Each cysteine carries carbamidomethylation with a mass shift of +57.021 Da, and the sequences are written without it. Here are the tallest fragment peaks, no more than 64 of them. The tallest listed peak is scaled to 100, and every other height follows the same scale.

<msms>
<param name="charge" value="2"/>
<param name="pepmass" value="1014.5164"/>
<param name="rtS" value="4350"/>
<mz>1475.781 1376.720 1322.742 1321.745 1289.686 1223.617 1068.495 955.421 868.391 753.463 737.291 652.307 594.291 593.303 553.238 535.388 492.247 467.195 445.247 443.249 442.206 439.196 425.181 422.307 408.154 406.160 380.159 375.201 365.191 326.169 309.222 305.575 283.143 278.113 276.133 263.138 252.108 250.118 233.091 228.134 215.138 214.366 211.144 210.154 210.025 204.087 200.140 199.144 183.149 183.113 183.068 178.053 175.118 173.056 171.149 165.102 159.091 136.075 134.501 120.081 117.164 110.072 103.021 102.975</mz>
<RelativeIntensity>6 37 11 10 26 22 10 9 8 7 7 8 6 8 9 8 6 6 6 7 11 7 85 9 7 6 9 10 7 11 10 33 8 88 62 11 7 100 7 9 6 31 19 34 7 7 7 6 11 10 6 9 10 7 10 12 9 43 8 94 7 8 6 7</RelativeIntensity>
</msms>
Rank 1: NYFQVSPEYFSMLLVGK[Label:13C(6)]
Confidence: 0.99
Modified residues: a heavy SILAC label on K17; Mass error: +0.6 ppm; Backbone bonds with an ion: 10 of 16; Protein match: Coiled-coil domain-containing protein 80 (Ccdc80, Q8R2G6); Position in protein: 854-870; Precursor neutral mass: 2027.018 Da
Matched peaks: 120.081 = Imm-F, 136.075 = Imm-Y, 200.140 = int QV-CO, 210.154 = y2, 228.134 = int QV, 250.118 = a2, 276.133 = int FQ, 278.113 = b2, 309.222 = y3, 375.201 = int FQV, 408.154 = b3-NH3, 422.307 = y4, 425.181 = b3, 439.196 = int YFQ, 445.247 = int SMLL, 535.388 = y5, 553.238 = b4, 652.307 = b5, 753.463 = y7, 1289.686 = y11, 1376.720 = y12, 1475.781 = y13

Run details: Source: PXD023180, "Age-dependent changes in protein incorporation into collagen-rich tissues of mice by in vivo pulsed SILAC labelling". Species: Mus musculus. Sample conditions: treatment: pulsed SILAC heavy lysine diet. Cleaved with trypsin. Fragmentation by HCD.